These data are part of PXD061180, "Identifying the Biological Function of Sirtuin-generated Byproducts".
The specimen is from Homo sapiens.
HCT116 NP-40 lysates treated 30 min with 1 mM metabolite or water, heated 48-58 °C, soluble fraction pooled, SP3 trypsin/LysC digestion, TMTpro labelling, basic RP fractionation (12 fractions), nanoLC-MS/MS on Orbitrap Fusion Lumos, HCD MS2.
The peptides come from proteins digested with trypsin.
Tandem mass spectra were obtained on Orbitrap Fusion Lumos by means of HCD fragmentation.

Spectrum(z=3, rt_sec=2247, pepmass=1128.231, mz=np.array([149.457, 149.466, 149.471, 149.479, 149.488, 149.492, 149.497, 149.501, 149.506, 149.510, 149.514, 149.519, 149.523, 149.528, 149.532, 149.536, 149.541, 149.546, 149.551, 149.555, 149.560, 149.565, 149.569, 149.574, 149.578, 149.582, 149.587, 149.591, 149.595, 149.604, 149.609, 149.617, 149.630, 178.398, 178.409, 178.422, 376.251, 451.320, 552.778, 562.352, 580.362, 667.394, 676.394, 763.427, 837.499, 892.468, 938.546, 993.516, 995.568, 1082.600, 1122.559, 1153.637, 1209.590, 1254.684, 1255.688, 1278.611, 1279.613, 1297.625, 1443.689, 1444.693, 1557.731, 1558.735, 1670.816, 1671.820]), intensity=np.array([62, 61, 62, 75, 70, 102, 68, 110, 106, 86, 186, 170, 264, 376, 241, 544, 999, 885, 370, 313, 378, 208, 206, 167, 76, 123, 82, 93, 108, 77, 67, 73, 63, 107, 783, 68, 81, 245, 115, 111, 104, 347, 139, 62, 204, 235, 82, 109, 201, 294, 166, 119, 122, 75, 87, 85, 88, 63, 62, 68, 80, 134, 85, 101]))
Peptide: (tmtpro)-ASVNSETESSFNINENTTASGTGLSEK(tmtpro)
Match probability: 99%
Explained intensity: 30%
Source protein: mRNA cap guanine-N(7) methyltransferase (RNMT, O43148)
Protein's organism: Homo sapiens
Precursor neutral mass: 3381.671 Da
Annotation: 376.251: b1, 451.320: y1, 562.352: b3, 580.362: y2, 667.394: y3, 676.394: b4, 763.427: b5, 837.499: y5, 892.468: b6, 938.546: y6, 993.516: b7, 995.568: y7, 1082.600: y8, 1122.559: b8, 1153.637: y9, 1209.590: b9, 1254.684: y10, 1255.688: y10 isotope, 1278.611: b10-H2O, 1279.613: b10-H2O isotope, 1443.689: b11, 1444.693: b11 isotope, 1557.731: b12, 1558.735: b12 isotope, 1670.816: b13, 1671.820: b13 isotope